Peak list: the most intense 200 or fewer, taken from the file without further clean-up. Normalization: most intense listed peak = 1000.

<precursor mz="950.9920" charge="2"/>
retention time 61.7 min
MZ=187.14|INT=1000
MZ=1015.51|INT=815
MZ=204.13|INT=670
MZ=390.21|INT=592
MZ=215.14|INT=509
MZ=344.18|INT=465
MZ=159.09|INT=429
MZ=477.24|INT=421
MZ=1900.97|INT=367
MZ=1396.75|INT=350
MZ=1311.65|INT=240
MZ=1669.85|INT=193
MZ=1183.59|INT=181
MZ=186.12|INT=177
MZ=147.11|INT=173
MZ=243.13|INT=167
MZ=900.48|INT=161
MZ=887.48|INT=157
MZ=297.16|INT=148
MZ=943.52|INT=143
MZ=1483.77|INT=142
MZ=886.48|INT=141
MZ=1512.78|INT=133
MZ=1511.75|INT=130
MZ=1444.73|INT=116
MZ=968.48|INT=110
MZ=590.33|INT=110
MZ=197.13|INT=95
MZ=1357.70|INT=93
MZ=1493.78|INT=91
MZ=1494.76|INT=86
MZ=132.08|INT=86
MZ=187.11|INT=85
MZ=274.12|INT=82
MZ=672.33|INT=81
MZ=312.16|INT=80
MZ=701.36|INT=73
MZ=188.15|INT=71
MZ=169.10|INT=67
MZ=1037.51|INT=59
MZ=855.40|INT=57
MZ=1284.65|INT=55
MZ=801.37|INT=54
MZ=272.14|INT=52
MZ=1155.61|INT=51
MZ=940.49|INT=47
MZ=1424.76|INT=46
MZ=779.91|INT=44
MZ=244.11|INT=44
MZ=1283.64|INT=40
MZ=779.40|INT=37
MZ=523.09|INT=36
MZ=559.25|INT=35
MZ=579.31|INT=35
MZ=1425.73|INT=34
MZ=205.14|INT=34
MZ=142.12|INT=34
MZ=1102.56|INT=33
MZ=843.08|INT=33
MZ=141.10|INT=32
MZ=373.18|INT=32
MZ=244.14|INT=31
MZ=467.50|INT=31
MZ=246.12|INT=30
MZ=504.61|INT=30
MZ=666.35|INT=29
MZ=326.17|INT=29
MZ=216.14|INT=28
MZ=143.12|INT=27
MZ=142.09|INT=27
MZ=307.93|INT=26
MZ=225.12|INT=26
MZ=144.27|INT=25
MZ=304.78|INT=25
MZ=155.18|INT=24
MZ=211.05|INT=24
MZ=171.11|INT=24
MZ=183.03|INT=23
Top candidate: TIEISAERDPAQLSWGK, 99%
Mods: none
Theoretical neutral mass: 1899.9690 Da
Precursor mass error: +0.2 ppm
Bond coverage: 13 of 16
Source protein: Glyceraldehyde-3-phosphate dehydrogenase (gap, A0AAX6BS42)
Residues: 71-87
Ion assignments:
141.10,int PA-CO
147.11,y_1
159.09,W immonium
169.10,int PA
186.12,y_2-H2O
187.11,y_2-NH3
187.14,a_2
188.15,a_2 M+1
197.13,b_2-H2O
204.13,y_2
205.14,y_2 M+1
215.14,b_2
216.14,b_2 M+1
225.12,int IE-H2O
243.13,int IE
244.11,int WG
244.14,int RD-CO
246.12,int SW-CO
272.14,int RD
274.12,int SW
297.16,int PAQ
326.17,b_3-H2O
344.18,b_3
373.18,y_3-NH3
390.21,y_3
477.24,y_4
579.31,y_10++
590.33,y_5
701.36,y_6-NH3
779.40,y_14++
886.48,y_8
887.48,y_8 M+1
900.48,b_8
1015.51,b_9
1155.61,a_11
1183.59,b_11
1311.65,b_12
1357.70,y_12
1444.73,y_13
1483.77,a_14
1493.78,b_14-H2O
1494.76,b_14-NH3
1511.75,b_14
1900.97,precursor

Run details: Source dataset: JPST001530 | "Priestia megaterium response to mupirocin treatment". The origin of the sample is Priestia megaterium NBRC 15308 = ATCC 14581. Experimental condition: strain: NBRC 15308 (ATCC 14581). Digestion protease: trypsin. Spectrometer: Q Exactive.